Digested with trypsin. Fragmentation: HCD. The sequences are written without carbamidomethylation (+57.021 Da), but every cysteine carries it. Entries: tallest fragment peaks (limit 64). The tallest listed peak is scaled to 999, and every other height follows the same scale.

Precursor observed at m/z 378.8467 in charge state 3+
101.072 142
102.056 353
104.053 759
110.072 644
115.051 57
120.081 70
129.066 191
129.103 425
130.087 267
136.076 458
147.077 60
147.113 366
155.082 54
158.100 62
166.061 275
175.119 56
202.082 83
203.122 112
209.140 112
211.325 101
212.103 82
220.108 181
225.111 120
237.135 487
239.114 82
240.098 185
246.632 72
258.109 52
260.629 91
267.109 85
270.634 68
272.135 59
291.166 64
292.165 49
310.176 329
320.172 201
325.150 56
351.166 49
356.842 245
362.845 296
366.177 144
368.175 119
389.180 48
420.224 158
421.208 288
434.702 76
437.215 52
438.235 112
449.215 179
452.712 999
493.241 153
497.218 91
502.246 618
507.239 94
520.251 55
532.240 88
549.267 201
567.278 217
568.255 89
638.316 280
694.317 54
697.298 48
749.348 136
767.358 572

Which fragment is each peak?
Q immonium 101.072, E immonium 102.056, M immonium 104.053, H immonium 110.072, y1-H2O 129.103, y1-NH3 130.087, Y immonium 136.076, y2-NH3^2+ 147.077, y1 147.113, a2 203.122, internal VH-CO 209.140, internal VH 237.135, internal HE-CO 239.114, internal EQ-H2O 240.098, internal EQ 258.109, internal HE 267.109, y2-H2O 292.165, y2 310.176, internal VHE 366.177, b3 368.175, y3-H2O 420.224, y3-NH3 421.208, internal VHEA 437.215, y3 438.235, y7^2+ 452.712, y8-H2O^2+ 493.241, b4 497.218, y8^2+ 502.246, y4-H2O 549.267, y4 567.278, b5 568.255, y5 638.316, b6 697.298, y6-H2O 749.348, y6 767.358

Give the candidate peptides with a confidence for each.
1) MVHEAEQYK (confidence 99%)

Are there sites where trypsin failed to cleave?
No site was missed.

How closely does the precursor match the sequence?
The deviation from the calculated m/z of 378.8465 is +0.6 ppm.